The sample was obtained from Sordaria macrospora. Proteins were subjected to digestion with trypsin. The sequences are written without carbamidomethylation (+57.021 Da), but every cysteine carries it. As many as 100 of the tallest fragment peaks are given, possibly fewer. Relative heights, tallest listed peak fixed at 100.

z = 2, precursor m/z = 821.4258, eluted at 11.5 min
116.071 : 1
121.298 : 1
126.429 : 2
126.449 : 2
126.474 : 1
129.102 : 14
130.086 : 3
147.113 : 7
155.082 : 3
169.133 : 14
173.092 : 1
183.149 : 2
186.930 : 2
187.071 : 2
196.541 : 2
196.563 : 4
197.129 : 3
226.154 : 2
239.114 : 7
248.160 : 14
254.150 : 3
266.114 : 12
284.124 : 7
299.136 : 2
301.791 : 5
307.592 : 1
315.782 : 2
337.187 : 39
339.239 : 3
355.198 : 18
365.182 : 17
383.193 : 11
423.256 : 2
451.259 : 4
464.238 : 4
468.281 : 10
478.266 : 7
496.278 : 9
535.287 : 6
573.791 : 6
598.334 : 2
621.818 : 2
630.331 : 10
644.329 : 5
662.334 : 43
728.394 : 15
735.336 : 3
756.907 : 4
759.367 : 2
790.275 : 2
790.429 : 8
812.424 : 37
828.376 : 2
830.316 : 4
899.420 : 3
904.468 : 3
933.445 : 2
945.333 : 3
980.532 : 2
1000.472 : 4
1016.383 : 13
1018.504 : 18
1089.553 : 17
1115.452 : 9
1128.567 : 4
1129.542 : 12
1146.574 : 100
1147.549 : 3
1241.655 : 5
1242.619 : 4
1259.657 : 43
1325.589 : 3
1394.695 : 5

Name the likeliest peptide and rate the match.
* EGPVLGANNKPTSETK (prob. 99%)

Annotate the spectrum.
m/z 147.113: y1
m/z 248.160: y2
m/z 464.238: y4
m/z 662.334: y6
m/z 790.429: y7
m/z 904.468: y8
m/z 1089.553: y10
m/z 1146.574: y11
m/z 573.791: y11^2
m/z 1259.657: y12
m/z 630.331: y12^2
m/z 728.394: y14^2
m/z 756.907: y15^2
m/z 187.071: b2
m/z 284.124: b3
m/z 383.193: b4
m/z 496.278: b5
m/z 1394.695: b14
m/z 129.102: y1-H2O
m/z 130.086: y1-NH3
m/z 644.329: y6-H2O
m/z 1128.567: y11-H2O
m/z 1129.542: y11-NH3
m/z 1241.655: y12-H2O
m/z 621.818: y12-NH3^2
m/z 266.114: b3-H2O
m/z 365.182: b4-H2O
m/z 478.266: b5-H2O
m/z 535.287: b6-H2O
m/z 355.198: a4
m/z 468.281: a5
m/z 812.424: prec-H2O^2
m/z 155.082: internal GP
m/z 169.133: internal PV-CO
m/z 197.129: internal PV
m/z 226.154: internal KP
m/z 254.150: internal GPV

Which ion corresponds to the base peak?
The identity of the m/z 1146.574 peak is y11: the last 11 residues (GANNKPTSETK), charge 1+.

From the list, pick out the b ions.
b2, b3, b4, b5 and b14.

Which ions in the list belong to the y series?
y1, y2, y4, y6, y7, y8, y10, y11, y12, y14 and y15.

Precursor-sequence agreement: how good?
Error in ppm: +0.1 (calculated m/z 821.4258).